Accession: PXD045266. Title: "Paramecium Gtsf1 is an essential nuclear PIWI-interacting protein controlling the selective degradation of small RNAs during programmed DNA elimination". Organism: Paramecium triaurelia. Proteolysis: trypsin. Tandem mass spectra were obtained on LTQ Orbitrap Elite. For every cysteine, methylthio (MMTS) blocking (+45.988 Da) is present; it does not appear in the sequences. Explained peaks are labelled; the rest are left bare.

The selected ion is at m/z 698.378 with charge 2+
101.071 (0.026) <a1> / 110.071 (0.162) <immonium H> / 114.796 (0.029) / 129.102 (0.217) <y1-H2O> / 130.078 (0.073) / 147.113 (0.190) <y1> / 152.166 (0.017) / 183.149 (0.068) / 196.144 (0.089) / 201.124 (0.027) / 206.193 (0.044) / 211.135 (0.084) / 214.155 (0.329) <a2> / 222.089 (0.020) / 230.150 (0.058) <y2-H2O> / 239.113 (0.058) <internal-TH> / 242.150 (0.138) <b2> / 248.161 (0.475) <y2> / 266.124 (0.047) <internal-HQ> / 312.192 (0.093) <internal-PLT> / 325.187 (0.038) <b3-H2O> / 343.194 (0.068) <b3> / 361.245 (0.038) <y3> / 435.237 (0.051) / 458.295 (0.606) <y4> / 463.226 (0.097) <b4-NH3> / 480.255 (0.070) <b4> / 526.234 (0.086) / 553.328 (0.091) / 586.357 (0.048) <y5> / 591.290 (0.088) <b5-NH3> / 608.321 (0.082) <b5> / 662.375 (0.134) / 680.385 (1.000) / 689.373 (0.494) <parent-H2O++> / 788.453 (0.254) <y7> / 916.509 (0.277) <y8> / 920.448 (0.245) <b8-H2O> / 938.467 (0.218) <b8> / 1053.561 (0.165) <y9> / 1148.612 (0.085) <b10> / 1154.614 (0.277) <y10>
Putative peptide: QITHQTTQPLTK, probability 90%
PTMs: none
Calculated mass: 1394.7518 Da
Explained intensity: 73%
Cleavages seen: 9 of 11
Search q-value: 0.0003
Observed mass: 1394.741 Da